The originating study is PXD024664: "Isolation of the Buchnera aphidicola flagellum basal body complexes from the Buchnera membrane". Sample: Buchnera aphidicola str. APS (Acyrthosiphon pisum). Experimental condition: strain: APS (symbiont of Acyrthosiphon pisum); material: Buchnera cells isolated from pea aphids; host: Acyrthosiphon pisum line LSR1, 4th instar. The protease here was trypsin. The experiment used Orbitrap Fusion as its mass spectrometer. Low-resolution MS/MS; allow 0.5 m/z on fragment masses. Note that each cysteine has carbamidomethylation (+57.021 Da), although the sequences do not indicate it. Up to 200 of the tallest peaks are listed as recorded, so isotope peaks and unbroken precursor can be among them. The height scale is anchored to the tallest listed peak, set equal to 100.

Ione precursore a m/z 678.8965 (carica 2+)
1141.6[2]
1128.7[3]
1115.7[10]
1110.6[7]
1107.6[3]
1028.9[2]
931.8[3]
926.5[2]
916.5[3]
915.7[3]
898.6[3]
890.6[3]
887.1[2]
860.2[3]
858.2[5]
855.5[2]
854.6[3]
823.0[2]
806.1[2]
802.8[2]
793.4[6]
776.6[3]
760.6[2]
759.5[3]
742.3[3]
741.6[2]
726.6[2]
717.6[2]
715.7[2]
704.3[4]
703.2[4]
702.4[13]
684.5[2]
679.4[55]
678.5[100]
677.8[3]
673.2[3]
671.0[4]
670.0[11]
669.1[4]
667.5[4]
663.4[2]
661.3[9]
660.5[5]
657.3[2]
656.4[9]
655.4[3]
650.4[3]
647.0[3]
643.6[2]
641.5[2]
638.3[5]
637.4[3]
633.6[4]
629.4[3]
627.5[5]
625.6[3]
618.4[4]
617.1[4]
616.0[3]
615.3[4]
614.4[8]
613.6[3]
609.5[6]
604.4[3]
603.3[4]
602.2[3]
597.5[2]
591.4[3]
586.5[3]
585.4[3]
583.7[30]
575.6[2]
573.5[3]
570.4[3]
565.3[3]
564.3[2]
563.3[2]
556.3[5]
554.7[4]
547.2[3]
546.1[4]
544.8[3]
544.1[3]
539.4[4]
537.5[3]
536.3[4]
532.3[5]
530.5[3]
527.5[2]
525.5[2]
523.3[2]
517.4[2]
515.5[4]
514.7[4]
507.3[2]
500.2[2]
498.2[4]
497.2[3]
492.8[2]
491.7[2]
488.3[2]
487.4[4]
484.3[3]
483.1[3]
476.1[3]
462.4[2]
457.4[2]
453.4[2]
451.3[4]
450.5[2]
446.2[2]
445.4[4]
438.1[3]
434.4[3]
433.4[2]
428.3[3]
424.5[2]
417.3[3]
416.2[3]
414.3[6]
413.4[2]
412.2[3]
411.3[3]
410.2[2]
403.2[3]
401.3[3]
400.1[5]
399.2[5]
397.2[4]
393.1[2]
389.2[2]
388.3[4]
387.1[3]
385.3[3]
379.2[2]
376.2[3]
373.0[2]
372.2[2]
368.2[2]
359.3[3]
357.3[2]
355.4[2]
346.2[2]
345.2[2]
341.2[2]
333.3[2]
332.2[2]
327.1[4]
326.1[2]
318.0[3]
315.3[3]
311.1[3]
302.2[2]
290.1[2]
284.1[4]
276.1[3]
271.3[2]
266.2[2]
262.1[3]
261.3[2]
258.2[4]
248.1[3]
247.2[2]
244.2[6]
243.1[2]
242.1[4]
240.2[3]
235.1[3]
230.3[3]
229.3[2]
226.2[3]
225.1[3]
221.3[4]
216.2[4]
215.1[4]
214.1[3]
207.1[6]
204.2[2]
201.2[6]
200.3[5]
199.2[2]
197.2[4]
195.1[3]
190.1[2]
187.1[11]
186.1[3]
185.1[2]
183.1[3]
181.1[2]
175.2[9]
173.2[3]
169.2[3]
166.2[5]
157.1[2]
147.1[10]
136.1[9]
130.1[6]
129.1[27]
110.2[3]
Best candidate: KISINVPNDTKK
Posterior probability: 99%
Molecular formula: C59H105N17O19; Theoretical neutral mass: 1355.7773 Da; Explained intensity: 12%; Protein match: Small heat shock protein ibp (ibp, P57640); Position in protein: 142-153; Neutral mass: 1355.778 Da; Order not fixed by the main ion series: K1-I2, S3-N5, P7-D9, T10-K11
Peaks accounted for: 129.1 y1-H2O, 147.1 y1, 214.1 a2, 242.1 b2, 376.2 y3, 414.3 a4, 539.4 b5-NH3, 556.3 b5, 637.4 b6-H2O, 655.4 b6, 670.0 p-H2O^2, 684.5 y6-H2O, 702.4 y6, 703.2 y6 M+1, 1115.7 y10